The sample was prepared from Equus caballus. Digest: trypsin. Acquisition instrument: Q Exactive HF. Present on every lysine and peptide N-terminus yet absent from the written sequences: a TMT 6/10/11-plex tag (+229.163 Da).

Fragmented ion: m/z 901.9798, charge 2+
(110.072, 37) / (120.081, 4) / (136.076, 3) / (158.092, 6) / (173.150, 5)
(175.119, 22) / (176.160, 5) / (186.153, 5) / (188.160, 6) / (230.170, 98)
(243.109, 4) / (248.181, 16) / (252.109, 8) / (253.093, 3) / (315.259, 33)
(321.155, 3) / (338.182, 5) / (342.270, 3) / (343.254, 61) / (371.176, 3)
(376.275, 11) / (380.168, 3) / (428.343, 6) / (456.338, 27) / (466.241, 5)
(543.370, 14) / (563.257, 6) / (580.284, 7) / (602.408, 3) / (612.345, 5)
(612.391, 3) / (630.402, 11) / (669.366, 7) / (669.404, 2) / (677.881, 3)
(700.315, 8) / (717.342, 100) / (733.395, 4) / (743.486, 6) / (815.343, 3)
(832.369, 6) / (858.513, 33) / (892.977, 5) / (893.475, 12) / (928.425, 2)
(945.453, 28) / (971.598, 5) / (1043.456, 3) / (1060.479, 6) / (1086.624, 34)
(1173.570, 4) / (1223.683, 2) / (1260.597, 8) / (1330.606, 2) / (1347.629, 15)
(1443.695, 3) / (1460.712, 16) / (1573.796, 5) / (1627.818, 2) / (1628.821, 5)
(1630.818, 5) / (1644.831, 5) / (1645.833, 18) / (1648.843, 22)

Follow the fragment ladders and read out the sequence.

With m/z 901.9798 and charge 2+, the precursor has a neutral mass of 1801.945 Da.

Starting from water plus a proton (19.018), the y series reads from the C-terminus:
y1 175.119: +156.101 = R
y2 338.182: +163.063 = Y
y3 466.241: +128.059 = Q
y4 580.284: +114.043 = N
y5 717.342: +137.058 = H
y6 832.369: +115.027 = D
y7 945.453: +113.084 = L/I
y8 1060.479: +115.026 = D
y9 1173.570: +113.091 = L/I
y10 1260.597: +87.027 = S
y11 1347.629: +87.032 = S
y12 1460.712: +113.083 = L/I
What is left from the last y ion to MH+: 342.24 = L/I with the terminal +229.16

Starting from a proton (1.007), the b series reads from the N-terminus:
b1 343.254: +342.247 = L/I with the terminal +229.16
b2 456.338: +113.084 = L/I
b3 543.370: +87.032 = S
b4 630.402: +87.032 = S
b5 743.486: +113.084 = L/I
b6 858.513: +115.027 = D
b7 971.598: +113.085 = L/I
b8 1086.624: +115.026 = D
b9 1223.683: +137.059 = H

The assignment is LLSSLDIDHNQYR, and calculation gives its mass as 1801.953 Da. The steps do not tell L from I, so the letters chosen there are not shown by the ladders.

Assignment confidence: 99%
Peak labels: 717.342 [y5], 230.170 [cleaved tag], 343.254 [b1], 110.072 [H immonium], 1086.624 [b8], 858.513 [b6], 315.259 [a1], 945.453 [y7], 456.338 [b2], 175.119 [y1], 1460.712 [y12], 1347.629 [y11], 543.370 [b3], 893.475 [precursor-NH3 2+], 630.402 [b4], 700.315 [y5-NH3], 1260.597 [y10], 252.109 [HN internal], 669.366 [b10 2+], 580.284 [y4], 428.343 [a2], 743.486 [b5], 1060.479 [y8], 563.257 [y4-NH3], 832.369 [y6], 158.092 [y1-NH3], 338.182 [y2], 971.598 [b7], 612.345 [b9 2+], 466.241 [y3], 892.977 [precursor-H2O 2+], 243.109 [NQ internal], 733.395 [b11 2+], 1173.570 [y9], 136.076 [Y immonium], 815.343 [y6-NH3], 612.391 [b4-H2O], 253.093 [DH internal], 380.168 [HNQ internal], 1443.695 [y12-NH3], 602.408 [a4], 321.155 [y2-NH3], 1043.456 [y8-NH3], 928.425 [y7-NH3], 1330.606 [y11-NH3], 1223.683 [b9]